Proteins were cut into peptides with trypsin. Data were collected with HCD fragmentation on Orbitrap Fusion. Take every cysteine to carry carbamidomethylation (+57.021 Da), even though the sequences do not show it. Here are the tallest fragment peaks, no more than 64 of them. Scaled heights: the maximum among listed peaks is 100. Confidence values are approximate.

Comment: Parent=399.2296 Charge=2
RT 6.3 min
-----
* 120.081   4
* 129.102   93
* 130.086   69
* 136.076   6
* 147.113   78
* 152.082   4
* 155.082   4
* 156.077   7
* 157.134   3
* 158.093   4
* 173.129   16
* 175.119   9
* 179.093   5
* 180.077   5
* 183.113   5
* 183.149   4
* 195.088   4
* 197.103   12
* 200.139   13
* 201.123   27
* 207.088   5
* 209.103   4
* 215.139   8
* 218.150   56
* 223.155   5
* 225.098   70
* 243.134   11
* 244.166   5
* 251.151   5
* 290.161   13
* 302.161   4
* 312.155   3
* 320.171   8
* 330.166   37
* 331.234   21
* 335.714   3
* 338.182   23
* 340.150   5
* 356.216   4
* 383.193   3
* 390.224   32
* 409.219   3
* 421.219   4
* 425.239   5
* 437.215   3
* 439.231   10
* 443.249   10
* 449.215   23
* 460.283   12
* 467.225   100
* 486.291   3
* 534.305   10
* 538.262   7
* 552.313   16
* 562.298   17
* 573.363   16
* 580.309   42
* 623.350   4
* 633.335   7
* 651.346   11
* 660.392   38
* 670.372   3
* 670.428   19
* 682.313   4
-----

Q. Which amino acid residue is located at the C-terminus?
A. Lysine (K)

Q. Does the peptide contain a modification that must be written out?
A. No.

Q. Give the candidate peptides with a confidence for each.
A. HSIEIAK [99%]

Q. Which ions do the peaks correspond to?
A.
* 129.102 = y1-H2O
* 130.086 = y1-NH3
* 147.113 = y1
* 197.103 = a2
* 200.139 = y2-H2O
* 201.123 = y2-NH3
* 207.088 = b2-H2O
* 215.139 = internal-IE-CO
* 218.150 = y2
* 225.098 = b2
* 243.134 = internal-IE
* 312.155 = internal-SIE-H2O
* 320.171 = b3-H2O
* 330.166 = internal-SIE
* 331.234 = y3
* 338.182 = b3
* 356.216 = internal-IEI
* 390.224 = prec-H2O^2
* 439.231 = a4
* 443.249 = y4-NH3
* 449.215 = b4-H2O
* 467.225 = b4
* 552.313 = a5
* 562.298 = b5-H2O
* 573.363 = y5
* 580.309 = b5
* 623.350 = a6
* 633.335 = b6-H2O
* 651.346 = b6
* 660.392 = y6

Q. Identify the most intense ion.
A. m/z 467.225 corresponds to b4, i.e. the first 4 residues (HSIE), charge 1+.